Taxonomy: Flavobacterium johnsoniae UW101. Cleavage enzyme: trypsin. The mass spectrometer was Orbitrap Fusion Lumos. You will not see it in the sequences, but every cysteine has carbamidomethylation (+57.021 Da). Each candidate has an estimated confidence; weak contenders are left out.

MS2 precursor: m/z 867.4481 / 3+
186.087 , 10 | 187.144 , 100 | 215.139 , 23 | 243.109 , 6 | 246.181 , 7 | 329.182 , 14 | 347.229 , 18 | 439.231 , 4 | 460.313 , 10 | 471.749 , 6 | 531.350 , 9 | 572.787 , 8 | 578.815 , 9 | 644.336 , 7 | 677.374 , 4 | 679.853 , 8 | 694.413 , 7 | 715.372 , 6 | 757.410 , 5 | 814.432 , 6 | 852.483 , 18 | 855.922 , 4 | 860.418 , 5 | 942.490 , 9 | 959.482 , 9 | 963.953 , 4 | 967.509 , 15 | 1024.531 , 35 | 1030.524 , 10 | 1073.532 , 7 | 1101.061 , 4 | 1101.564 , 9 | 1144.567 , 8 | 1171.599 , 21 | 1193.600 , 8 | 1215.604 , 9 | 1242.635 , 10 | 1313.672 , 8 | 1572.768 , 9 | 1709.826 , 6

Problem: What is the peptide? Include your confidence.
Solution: TINAGLLAHHGAMAAFGN(deam)GTYAITVK
Certainty: 99%

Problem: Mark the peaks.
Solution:
y2+ 246.18
y3+ 347.23
y4+ 460.31
y5+ 531.35
y6+ 694.41
y8+ 852.48
y9+ 967.51
y10+ 1024.53
y11+ 1171.60
y12+ 1242.64
y13+ 1313.67
y16+ 1572.77
y17+ 1709.83
y22++ 1101.06
y24++ 1193.60
b2+ 215.14
b3+ 329.18
b12++ 578.82
b13++ 644.34
b14++ 679.85
b15++ 715.37
b5-H2O+ 439.23
a2+ 187.14
NA internal 186.09
NAG internal 243.11
y22++ iso1 1101.56

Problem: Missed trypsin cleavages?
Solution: No, none.